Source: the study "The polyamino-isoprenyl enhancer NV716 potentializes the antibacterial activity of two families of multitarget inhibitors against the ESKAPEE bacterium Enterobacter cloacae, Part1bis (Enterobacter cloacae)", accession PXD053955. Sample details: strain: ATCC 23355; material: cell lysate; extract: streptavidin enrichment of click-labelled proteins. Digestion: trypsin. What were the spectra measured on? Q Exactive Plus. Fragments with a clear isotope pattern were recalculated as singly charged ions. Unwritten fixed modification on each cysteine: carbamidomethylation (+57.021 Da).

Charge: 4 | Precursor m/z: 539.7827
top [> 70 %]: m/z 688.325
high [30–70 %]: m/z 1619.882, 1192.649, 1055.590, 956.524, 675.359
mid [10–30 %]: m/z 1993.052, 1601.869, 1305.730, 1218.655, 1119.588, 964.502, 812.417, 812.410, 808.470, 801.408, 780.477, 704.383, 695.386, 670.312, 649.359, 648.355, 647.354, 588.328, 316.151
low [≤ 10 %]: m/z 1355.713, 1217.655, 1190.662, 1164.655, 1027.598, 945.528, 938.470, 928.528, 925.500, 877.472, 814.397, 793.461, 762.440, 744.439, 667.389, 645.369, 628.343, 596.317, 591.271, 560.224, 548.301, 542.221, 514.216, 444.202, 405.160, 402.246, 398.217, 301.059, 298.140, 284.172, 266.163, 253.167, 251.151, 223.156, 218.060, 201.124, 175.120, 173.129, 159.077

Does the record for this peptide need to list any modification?
No, nothing to report.

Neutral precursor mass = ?
Multiplying (m/z − 1.00728) by 4 gives a neutral mass of 2155.102 Da.

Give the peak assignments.
284.17	y2
444.20	y3
591.27	y4
688.33	y5
801.41	y6
938.47	y7
1993.05	y16
956.52	b8
1119.59	b9
1218.66	b10
1355.71	b11
266.16	y2-H2O
928.53	a8
1190.66	a10
405.16	int(PFC)
542.22	int(PFCH)

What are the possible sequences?
YPERPLSLYVHIPFCHK, probability 99%

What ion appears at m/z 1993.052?
The peak at m/z 1993.052 is the ion y16, which here means the last 16 residues (PERPLSLYVHIPFCHK), charge 1+.

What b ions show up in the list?
b8, b9, b10 and b11.

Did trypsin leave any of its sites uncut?
No missed sites.